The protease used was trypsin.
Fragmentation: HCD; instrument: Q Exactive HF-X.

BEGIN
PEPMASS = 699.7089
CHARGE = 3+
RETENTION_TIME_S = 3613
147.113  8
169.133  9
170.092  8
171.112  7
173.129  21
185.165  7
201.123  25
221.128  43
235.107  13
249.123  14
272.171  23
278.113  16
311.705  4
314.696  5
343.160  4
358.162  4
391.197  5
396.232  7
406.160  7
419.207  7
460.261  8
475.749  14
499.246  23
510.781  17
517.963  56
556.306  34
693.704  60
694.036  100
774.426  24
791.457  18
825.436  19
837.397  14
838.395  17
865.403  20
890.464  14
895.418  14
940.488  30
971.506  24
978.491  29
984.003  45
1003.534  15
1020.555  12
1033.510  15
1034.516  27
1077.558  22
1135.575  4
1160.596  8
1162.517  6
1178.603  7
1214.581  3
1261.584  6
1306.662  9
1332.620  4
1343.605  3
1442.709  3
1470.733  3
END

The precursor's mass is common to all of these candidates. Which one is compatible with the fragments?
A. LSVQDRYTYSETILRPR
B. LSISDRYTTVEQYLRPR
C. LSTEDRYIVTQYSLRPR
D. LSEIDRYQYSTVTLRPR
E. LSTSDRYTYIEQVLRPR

Choose C, LSTEDRYIVTQYSLRPR.

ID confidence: 99%
Fragment assignments:
173.129 a2
201.123 b2
272.171 y2
314.696 y5^2
343.160 b6-NH3^2
396.232 y6^2
460.261 y7^2
510.781 y8^2
693.704 parent-H2O^3
694.036 parent-NH3^3
774.426 y6-NH3
791.457 y6
825.436 y13-NH3^2
865.403 b7
940.488 y15-NH3^2
978.491 b8
984.003 y16-NH3^2
1003.534 y8-NH3
1020.555 y8
1077.558 b9
1160.596 b10-H2O
1178.603 b10
1306.662 b11